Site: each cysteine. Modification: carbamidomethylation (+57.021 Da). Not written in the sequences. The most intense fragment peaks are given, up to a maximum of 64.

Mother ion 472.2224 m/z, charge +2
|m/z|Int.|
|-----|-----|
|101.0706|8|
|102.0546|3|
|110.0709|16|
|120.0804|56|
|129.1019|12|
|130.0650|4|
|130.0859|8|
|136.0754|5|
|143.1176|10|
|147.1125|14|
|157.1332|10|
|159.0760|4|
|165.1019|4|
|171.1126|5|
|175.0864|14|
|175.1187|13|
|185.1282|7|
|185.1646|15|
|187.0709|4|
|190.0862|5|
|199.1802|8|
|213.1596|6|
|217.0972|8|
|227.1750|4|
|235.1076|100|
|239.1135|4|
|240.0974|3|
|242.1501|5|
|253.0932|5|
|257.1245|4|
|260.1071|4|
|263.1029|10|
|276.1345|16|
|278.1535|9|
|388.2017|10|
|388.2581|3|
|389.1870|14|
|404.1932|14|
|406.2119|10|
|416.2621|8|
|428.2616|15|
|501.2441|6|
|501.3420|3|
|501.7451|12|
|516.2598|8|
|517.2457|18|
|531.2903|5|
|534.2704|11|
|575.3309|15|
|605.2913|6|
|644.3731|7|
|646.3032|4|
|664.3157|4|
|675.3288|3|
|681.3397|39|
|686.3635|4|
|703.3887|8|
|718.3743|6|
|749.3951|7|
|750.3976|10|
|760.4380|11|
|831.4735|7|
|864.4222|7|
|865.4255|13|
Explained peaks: 147.11 y(1) +K, 278.15 y(2) +M, 406.21 y(3) +Q, 534.27 y(4) +Q, 681.34 y(5) +F, 263.10 b(2) +DF, 129.10 y(1)-H2O, 130.09 y(1)-NH3, 388.20 y(3)-H2O, 389.19 y(3)-NH3, 516.26 y(4)-H2O, 517.25 y(4)-NH3, 664.32 y(5)-NH3, 235.11 a(2), 257.12 internal QQ, 260.11 internal QM, 276.13 internal FQ, 404.19 internal FQQ, 101.07 immonium Q, 120.08 immonium F
Hits: {"DFFQQMK": "99%"}
Modified residues: none
Chemical formula: C43H62N10O12S
Mass error: +3.5 ppm
Backbone bonds with an ion: 5 of 6
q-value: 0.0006
Taxon: Zalophus californianus
Measured neutral mass: 942.430 Da

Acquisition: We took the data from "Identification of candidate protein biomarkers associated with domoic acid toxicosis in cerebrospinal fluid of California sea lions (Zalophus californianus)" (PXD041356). The analysed material came from Zalophus californianus. Proteolysis: trypsin. Measured on Orbitrap Fusion Lumos.